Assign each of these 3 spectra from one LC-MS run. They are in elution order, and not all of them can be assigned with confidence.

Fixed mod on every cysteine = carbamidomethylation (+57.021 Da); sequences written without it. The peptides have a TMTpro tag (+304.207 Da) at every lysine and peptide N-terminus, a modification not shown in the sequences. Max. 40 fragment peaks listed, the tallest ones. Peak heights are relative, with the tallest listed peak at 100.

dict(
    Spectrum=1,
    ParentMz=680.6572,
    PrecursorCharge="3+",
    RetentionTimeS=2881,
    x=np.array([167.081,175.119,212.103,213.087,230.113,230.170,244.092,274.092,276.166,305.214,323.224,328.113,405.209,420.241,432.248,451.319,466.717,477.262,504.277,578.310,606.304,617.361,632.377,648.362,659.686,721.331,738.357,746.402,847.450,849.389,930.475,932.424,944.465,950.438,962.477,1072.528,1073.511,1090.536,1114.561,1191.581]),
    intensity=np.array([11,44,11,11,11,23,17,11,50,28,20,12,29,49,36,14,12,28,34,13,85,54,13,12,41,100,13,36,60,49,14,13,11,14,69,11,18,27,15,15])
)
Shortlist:
#1 DGEDQTQDTELVETR, probability 99%
Modifications: only the fixed ones
Cleavages seen: 14 of 14
Measured neutral mass: 2038.950 Da
Fragment assignments: [(175.119, "y1"), (212.103, "internal QT-H2O"), (230.113, "internal QT"), (244.092, "internal DQ"), (276.166, "y2"), (305.214, "cleaved tag"), (405.209, "y3"), (420.241, "b1"), (477.262, "b2"), (504.277, "y4"), (578.310, "a3"), (606.304, "b3"), (617.361, "y5"), (721.331, "b4"), (746.402, "y6"), (847.450, "y7"), (849.389, "b5"), (932.424, "b6-H2O"), (944.465, "y8-H2O"), (950.438, "b6"), (962.477, "y8"), (1072.528, "y9-H2O"), (1073.511, "y9-NH3"), (1090.536, "y9"), (1191.581, "y10")]

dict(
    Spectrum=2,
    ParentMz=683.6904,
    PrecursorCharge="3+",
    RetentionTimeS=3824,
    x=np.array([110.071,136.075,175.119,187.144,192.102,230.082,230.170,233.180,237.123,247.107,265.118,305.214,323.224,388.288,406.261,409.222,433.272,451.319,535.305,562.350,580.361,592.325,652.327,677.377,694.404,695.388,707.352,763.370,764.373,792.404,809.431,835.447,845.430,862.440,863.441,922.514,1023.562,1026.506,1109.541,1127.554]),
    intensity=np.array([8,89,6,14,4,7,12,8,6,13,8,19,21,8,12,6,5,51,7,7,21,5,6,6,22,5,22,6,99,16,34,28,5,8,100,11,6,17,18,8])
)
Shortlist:
#1 TEGDGVYTLN[+0.9840]NEK, probability 70%
#2 TEGDGVYTLNN[+0.9840]EK, probability 30%
The peaks do not settle the modification site.
Measured neutral mass: 2048.049 Da
Fragment assignments for the leading candidate: [(136.075, "Imm-Y"), (237.123, "internal YT-CO"), (247.107, "internal YT-H2O"), (265.118, "internal YT"), (305.214, "cleaved tag"), (406.261, "b1"), (451.319, "y1"), (535.305, "b2"), (562.350, "y2-H2O"), (580.361, "y2"), (592.325, "b3"), (677.377, "y3-NH3"), (694.404, "y3"), (707.352, "b4"), (764.373, "b5"), (792.404, "y4-NH3"), (809.431, "y4"), (835.447, "a6"), (845.430, "b6-H2O"), (863.441, "b6"), (922.514, "y5"), (1023.562, "y6"), (1026.506, "b7"), (1109.541, "b8-H2O"), (1127.554, "b8")]

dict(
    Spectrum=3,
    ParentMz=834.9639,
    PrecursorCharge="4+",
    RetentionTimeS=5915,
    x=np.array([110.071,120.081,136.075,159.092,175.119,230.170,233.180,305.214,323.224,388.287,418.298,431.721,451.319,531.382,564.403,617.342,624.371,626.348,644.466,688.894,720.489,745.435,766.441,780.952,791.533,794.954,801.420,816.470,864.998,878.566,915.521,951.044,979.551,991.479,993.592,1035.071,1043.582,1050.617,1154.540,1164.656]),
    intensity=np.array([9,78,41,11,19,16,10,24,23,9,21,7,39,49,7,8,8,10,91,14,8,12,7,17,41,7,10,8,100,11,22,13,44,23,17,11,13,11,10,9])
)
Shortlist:
#1 LLLFSDGNSQGATPAAIEKAVQE[+14.0157]AQR, probability 45%
#2 LLLFSDGNSQGATPAAIE[+14.0157]KAVQEAQR, probability 40%
The peaks do not settle the modification site.
Measured neutral mass: 3335.826 Da
Fragment assignments for the leading candidate: [(120.081, "Imm-F"), (175.119, "y1"), (305.214, "cleaved tag"), (418.298, "b1"), (531.382, "b2"), (624.371, "y8 2+"), (644.466, "b3"), (688.894, "y9 2+"), (745.435, "y10 2+"), (780.952, "y11 2+"), (791.533, "b4"), (816.470, "y12 2+"), (864.998, "y13 2+"), (878.566, "b5"), (915.521, "y14 2+"), (951.044, "y15 2+"), (979.551, "y16 2+"), (993.592, "b6"), (1035.071, "y17-NH3 2+"), (1043.582, "y17 2+"), (1050.617, "b7"), (1164.656, "b8")]

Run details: Derived from Homo sapiens. Enzyme: trypsin. The instrument was Orbitrap Exploris 480, and the fragmentation method was HCD.